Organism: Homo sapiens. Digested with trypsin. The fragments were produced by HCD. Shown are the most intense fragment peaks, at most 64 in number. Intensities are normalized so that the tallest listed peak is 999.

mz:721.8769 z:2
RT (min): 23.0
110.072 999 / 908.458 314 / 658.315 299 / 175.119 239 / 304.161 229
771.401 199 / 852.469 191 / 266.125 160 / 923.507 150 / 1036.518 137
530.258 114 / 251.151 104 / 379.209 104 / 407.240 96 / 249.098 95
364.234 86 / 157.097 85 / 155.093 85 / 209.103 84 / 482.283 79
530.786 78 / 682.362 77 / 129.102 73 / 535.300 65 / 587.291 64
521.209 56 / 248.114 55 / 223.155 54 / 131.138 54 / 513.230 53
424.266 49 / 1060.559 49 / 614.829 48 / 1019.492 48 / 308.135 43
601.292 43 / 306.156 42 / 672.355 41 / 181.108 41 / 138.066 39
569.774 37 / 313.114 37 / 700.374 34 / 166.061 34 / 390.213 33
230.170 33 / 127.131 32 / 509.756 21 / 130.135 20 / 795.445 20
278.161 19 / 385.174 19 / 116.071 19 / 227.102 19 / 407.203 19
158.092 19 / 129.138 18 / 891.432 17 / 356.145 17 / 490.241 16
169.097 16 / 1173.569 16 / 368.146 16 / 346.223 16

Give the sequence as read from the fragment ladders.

With a charge of 2+, the precursor at m/z 721.8769 amounts to 1441.739 Da as a neutral molecule.

Take water plus a proton (19.018) as the start and read the y series from the C-terminus:
y1 175.119: +156.101 = R
y2 304.161: +129.042 = E
y4 530.258: +226.097 = possibly E + P
y5 601.292: +71.034 = A
y6 658.315: +57.023 = G
y7 771.401: +113.086 = L/I
y8 908.458: +137.057 = H
y9 1036.518: +128.060 = Q
y10 1173.569: +137.051 = H
The last y ion falls 269.18 short of MH+, which corresponds to possibly L/I + R

b ladder, read from the N-terminal end, beginning with a proton (1.007):
b(n) 157.097: +156.090 = possibly R, or G + V
b(n) 407.240: +250.143 = possibly H + L/I
b(n) 535.300: +128.060 = Q
b(n) 672.355: +137.055 = H

Given the precursor mass, the b ion at 157.097 and the y ion at 1173.569 break bonds that are 113.09 apart: L/I

These steps get as far as [156.090]LHQHLGA[226.097]ER, leaving the gaps open. Each L may be isoleucine.

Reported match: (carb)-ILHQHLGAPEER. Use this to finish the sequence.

- (carb)-I: calculated 156.090, observed 156.090
- PE: calculated 226.095, observed 226.097
Calculated mass 1441.743 Da; observed 1441.739 Da.

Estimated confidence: confident
Explained peaks: H immonium at 110.072, a_1 at 129.102, b_1 at 157.097, y_1-NH3 at 158.092, internal-AP at 169.097, y_1 at 175.119, internal-LH-CO at 223.155, internal-PE at 227.102, internal-LH at 251.151, internal-HQ at 266.125, y_2 at 304.161, internal-PEE at 356.145, internal-LHQ at 379.209, b_3 at 407.240, y_9-H2O^2 at 509.756, y_4-NH3 at 513.230, y_4 at 530.258, b_4 at 535.300, y_10^2 at 587.291, y_5 at 601.292, y_6 at 658.315, b_5 at 672.355, y_7 at 771.401, y_8-NH3 at 891.432, y_8 at 908.458, y_9-NH3 at 1019.492, y_9 at 1036.518, y_10 at 1173.569